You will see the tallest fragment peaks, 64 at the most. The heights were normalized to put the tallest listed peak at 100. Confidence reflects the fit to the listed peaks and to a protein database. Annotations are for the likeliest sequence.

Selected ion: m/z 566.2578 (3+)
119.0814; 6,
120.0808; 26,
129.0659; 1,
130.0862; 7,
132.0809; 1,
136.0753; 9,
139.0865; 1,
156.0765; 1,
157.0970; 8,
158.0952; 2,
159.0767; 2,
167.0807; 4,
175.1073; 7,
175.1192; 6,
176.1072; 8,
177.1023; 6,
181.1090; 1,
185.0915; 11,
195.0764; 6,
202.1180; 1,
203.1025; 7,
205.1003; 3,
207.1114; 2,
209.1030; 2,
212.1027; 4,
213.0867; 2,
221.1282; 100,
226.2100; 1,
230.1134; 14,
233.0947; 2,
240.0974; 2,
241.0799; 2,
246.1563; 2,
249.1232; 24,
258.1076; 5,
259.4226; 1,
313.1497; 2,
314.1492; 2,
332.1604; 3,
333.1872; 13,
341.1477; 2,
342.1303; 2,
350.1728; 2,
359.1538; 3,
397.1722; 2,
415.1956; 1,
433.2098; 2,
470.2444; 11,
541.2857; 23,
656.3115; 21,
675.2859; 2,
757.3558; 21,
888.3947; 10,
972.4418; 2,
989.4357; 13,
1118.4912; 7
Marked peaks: 175.1192 y1 +R | 246.1563 y2 +A | 333.1872 y3 +S | 470.2444 y4 +H | 541.2857 y5 +A | 656.3115 y6 +N[Deamidated] | 757.3558 y7 +T | 888.3947 y8 +M | 989.4357 y9 +T | 1118.4912 y10 +E | 249.1232 b2 +TF | 350.1728 b3 +T | 158.0952 y1-17 | 332.1604 b3-18 | 433.2098 b4-18 | 221.1282 a2 | 159.0767 internal-SA | 175.1073 internal-TT-28 | 181.1090 internal-AH-28 | 185.0915 internal-TT-18 | 202.1180 internal-TQ-28 | 203.1025 internal-TT | 205.1003 internal-TM-28 | 209.1030 internal-AH | 212.1027 internal-TQ-18 | 230.1134 internal-TQ | 233.0947 internal-TM | 240.0974 internal-QE-18 | 258.1076 internal-QE | 341.1477 internal-TQE-18 | 359.1538 internal-TQE | 120.0808 imm(F)
Proposed peptides: {"TFTTQETMTN[Deamidated]AHSAR": "99%"}
Modified residues: deamidation on N10 | Molecular formula: C69H109N21O27S | Monoisotopic mass: 1695.7522 Da | Precursor error: -0.4 ppm | Share of listed intensity explained: 82% | Backbone bonds with an ion: 12 of 14 | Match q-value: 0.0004 | Neutral mass: 1695.752 Da | Residues the ladder does not order: T1-F2, T4-Q5

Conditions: The sample material stems from Escherichia coli. Conditions of this sample: run type: fraction series; material: cells; pool: peptides of all growth temperatures (37°C and 42°C); extract: high pH reversed-phase peptide fraction. The sample was digested using trypsin. Measurements were performed with Q Exactive as the instrument.